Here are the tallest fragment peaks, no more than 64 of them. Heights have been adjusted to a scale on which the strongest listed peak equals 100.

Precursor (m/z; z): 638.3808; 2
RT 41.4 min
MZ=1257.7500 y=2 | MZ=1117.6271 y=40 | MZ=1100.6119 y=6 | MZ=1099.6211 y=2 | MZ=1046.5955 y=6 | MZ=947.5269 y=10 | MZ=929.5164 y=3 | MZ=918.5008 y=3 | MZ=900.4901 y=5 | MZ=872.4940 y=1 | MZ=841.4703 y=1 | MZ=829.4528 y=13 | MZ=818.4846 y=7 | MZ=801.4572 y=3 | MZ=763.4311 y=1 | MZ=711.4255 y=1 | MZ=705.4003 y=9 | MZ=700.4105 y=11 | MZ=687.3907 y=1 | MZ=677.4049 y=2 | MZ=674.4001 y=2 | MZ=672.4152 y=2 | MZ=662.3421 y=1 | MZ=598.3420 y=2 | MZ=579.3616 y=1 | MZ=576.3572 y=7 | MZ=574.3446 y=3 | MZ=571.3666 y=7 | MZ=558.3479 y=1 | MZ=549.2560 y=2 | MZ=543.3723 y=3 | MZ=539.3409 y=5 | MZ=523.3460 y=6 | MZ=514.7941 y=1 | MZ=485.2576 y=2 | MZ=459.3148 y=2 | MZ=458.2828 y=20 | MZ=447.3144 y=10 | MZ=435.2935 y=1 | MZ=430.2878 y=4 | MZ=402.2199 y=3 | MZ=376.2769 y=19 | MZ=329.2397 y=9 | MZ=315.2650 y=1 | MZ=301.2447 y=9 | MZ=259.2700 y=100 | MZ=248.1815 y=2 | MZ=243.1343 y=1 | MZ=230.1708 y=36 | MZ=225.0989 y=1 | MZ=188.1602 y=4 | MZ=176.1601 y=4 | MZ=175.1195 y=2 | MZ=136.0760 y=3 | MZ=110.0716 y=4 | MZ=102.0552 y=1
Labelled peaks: 376.28 is y1 +K[+229.1629] | 447.31 is y2 +A | 576.36 is y3 +E | 705.40 is y4 +E | 818.48 is y5 +I | 947.53 is y6 +E | 329.24 is b1 +[+229.1629]-V | 458.28 is b2 +E | 571.37 is b3 +I | 700.41 is b4 +E | 829.45 is b5 +E | 900.49 is b6 +A | 558.35 is y3-H2O | 687.39 is y4-H2O | 801.46 is y5-NH3 | 929.52 is y6-H2O | 301.24 is a1 | 430.29 is a2 | 543.37 is a3 | 672.42 is a4 | 872.49 is a6 | 102.06 is imm E | 230.17 is cleaved tag
Proposed sequence: [+229.1629]-VEIEEAK[+229.1629]
P(correct): 99%
Mods: a TMT 6/10/11-plex tag on the N-terminus and a TMT 6/10/11-plex tag on K7 | Chemical formula: C51[13C]8H100N10[15N]2O18 | Theoretical neutral mass: 1274.7488 Da | Precursor mass error: -1.3 ppm | Bond coverage: 6 of 6 | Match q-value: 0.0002

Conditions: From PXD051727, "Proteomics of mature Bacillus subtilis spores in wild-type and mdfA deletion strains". The specimen is from Bacillus subtilis PY79. Experimental condition: strain: PY79; material: mature spores; extract: high pH reversed-phase peptide fraction; fraction: 1. Proteolysis: trypsin. Which instrument? Orbitrap Fusion.